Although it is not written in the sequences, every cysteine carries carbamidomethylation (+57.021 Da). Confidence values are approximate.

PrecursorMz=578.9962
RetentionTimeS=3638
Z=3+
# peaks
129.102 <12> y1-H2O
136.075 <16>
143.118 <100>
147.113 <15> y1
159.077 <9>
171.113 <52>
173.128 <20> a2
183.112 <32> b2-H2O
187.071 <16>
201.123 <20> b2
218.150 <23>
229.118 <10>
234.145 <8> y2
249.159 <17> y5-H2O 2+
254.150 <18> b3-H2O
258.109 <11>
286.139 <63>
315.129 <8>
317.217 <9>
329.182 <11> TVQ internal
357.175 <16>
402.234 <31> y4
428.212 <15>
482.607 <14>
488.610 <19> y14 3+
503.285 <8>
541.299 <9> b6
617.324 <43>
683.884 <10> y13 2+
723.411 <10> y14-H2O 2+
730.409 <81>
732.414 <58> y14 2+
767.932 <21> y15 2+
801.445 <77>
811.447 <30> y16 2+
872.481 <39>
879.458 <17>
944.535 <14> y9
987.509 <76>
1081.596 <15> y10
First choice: LSAPATLHTTVQLPASK 99%
Molecular formula: C77H131N21O24 | Theoretical neutral mass: 1733.9676 Da | Error: -0.5 ppm | Intensity explained: 34% | Cleavages seen: 10 of 16 | Taxon: Bacteroides intestinalis | Neutral mass: 1733.967 Da | Stretches of unproven order: A5-T6, T9-L13, P14-A15
Probably mixed in: GLDAALNDAVAK, 2+, precursor 579.31. Ions: b2 171.113, y2 218.150, b3 286.139, y3 317.217, b4 357.175, b5 428.212, y5 503.285, y6 617.324, y7 730.409, y8 801.445, y9 872.481, y10 987.509

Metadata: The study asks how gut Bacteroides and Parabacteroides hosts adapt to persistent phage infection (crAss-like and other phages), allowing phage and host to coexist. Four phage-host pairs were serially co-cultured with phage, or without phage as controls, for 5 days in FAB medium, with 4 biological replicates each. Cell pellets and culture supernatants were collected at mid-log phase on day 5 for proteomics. The digesting enzyme was trypsin. Recorded with HCD fragmentation (instrument: Orbitrap Exploris 480).